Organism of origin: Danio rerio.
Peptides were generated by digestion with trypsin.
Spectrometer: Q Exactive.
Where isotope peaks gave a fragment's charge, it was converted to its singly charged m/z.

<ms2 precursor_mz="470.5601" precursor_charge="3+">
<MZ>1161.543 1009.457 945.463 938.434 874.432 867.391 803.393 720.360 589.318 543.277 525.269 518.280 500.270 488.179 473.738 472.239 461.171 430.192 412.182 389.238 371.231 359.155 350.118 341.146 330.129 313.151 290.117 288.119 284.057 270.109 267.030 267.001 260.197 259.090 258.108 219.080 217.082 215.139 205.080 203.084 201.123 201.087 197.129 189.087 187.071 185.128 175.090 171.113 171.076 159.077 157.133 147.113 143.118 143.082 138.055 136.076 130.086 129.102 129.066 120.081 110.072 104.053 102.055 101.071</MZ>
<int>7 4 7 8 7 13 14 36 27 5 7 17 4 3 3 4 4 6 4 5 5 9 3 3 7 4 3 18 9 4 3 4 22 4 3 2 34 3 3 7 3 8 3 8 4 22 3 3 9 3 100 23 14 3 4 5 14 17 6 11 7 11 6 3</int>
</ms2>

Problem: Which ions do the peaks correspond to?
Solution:
157.133,a(2)
720.360,y(6)
217.082,int(TD)
589.318,y(5)
147.113,y(1)
260.197,y(2)
185.128,b(2)
288.119,int(TDA)
129.102,y(1)-H2O
518.280,y(4)
803.393,y(7)-CH4SO
130.086,y(1)-NH3
867.391,y(7)
104.053,Imm-M
359.155,int(TDAA)
938.434,y(8)
189.087,int(TD-CO)
201.087,int(AE)
330.129,int(AEE)
874.432,y(8)-CH4SO
1161.543,y(11)-CH4SO
525.269,b(6)-H2O
203.084,int(MA)
102.055,Imm-E
543.277,b(6)
389.238,y(3)
371.231,y(3)-H2O
472.239,b(5)
461.171,int(MAEE)
187.071,int(DA)
500.270,y(4)-H2O
270.109,int(TDA-H2O)
258.108,int(DAA)
197.129,int(IT-H2O)
159.077,int(DA-CO)
290.117,int(AAM[+15.9949])
350.118,int(AM[+15.9949]M)
215.139,int(IT)
143.082,int(AA)
175.090,int(MA-CO)
219.080,int(AM[+15.9949])

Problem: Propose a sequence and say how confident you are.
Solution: AITDAAM[+15.9949]MAEELK - 95%

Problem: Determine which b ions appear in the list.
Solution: b2, b5 and b6.

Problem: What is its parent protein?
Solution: Myosin-7 (LOC100329748, A0AC58ISS6), residues 1762 to 1774 (other genes whose proteins hold it: 21).